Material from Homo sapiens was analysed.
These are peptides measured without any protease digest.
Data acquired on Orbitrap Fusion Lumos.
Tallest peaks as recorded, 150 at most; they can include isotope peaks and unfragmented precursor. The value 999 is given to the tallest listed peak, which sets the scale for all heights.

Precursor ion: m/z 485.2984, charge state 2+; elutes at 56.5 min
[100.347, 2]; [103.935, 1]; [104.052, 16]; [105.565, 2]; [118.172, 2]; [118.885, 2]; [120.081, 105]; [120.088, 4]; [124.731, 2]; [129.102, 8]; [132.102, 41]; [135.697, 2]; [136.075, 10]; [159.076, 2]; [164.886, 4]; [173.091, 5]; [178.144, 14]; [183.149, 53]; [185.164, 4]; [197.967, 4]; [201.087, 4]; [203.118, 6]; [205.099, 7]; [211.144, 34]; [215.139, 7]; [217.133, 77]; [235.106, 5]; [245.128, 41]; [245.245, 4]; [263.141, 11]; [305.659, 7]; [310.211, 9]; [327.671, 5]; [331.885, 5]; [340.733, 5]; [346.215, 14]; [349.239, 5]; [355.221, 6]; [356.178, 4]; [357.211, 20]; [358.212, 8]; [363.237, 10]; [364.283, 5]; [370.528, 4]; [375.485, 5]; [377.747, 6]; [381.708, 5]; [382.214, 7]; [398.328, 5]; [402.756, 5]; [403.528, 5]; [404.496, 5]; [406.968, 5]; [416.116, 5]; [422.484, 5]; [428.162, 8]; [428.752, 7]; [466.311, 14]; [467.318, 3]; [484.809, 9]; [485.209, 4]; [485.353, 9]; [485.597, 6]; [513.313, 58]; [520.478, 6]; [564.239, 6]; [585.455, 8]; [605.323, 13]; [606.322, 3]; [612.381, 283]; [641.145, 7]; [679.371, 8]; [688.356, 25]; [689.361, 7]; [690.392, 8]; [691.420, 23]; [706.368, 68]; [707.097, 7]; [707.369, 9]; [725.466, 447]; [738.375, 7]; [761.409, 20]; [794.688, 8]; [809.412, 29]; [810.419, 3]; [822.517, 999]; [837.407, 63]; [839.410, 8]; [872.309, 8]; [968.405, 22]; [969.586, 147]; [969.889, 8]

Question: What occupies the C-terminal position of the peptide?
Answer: L/I (leucine or isoleucine).

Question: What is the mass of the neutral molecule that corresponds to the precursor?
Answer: Take the m/z, subtract 1.00728, multiply what remains by 2, and you get 968.582 Da.

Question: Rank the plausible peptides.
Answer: FPLVRPGAL (98%)

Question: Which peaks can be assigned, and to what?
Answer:
120.08	Imm-F
132.10	y1
183.15	int PL-CO
211.14	int PL
217.13	a2
245.13	b2
310.21	int PLV
357.21	y4
358.21	y4 iso1
363.24	y7++
466.31	int PLVR
467.32	int PLVR iso1
513.31	y5
612.38	y6
725.47	y7
822.52	y8
969.59	parent
Probably mixed in: FMRVATML [z=2] - y2 263.14, b5 605.32, y6 690.39, b6 706.37, b7 837.41